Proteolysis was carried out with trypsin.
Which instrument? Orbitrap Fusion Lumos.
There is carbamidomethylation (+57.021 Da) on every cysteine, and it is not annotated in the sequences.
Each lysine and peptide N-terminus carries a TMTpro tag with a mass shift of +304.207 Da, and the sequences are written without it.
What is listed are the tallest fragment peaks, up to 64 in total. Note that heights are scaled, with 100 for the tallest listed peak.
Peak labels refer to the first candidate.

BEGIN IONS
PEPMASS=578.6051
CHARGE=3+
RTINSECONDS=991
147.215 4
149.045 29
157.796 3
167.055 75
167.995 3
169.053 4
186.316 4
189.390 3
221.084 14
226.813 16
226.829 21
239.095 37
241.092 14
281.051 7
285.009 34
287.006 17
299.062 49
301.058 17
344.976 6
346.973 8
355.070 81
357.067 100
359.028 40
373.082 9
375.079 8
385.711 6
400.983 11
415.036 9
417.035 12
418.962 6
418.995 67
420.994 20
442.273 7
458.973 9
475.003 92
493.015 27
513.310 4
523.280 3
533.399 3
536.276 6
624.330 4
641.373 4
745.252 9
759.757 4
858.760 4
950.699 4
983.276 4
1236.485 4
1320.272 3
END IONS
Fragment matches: 442.273: b1+; 385.711: b4++; 641.373: b3+; 513.310: b2+
Peptide candidates: {"HAQEEM[Oxidation]THM[Oxidation]QR": "probable, 90%"}
PTMs: oxidation on M6 and oxidation on M9; Calculated mass: 1732.7946 Da; Precursor mass error: -0.6 ppm; Bond coverage: 4 of 10; Measured neutral mass: 1732.793 Da